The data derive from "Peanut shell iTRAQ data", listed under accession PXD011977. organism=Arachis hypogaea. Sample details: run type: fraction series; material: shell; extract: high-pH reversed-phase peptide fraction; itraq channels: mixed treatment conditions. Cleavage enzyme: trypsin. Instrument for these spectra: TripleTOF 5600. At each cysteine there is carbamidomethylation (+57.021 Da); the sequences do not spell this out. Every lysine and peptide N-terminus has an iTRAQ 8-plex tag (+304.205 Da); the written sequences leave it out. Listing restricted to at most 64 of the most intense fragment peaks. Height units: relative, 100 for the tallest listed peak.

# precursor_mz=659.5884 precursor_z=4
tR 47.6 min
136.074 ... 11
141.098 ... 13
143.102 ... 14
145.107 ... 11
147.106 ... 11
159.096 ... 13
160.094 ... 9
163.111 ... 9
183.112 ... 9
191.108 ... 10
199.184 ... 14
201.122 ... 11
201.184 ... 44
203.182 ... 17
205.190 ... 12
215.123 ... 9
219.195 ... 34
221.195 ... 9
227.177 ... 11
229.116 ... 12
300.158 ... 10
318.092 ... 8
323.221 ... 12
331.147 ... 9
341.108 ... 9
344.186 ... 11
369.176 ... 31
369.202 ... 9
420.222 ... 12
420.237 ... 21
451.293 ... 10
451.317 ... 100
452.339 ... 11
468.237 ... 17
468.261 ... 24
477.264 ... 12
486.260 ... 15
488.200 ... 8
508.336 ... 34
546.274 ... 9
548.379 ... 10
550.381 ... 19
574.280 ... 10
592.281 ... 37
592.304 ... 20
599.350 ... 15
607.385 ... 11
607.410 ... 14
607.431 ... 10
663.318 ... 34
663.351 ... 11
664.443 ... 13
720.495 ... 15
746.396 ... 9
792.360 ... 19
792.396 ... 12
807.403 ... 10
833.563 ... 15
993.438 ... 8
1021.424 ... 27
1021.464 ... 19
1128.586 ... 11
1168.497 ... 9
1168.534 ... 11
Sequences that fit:
1. DGN(deam)AEGN(deam)GFLLLDSDFNVK, probability 98%
Modifications: deamidation on N3 and deamidation on N7
Error: -1.1 ppm
Share of listed intensity explained: 31%
Cleavages seen: 10 of 18
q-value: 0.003
Protein's organism: Arachis hypogaea
Fragment matches:
318.09,DSD internal
420.24,b_1
451.32,y_1
477.26,b_2
550.38,y_2
574.28,b_3-18
592.28,b_3
663.32,b_4
792.36,b_5
993.44,a_8
1021.42,b_8
1128.59,y_7
1168.50,b_9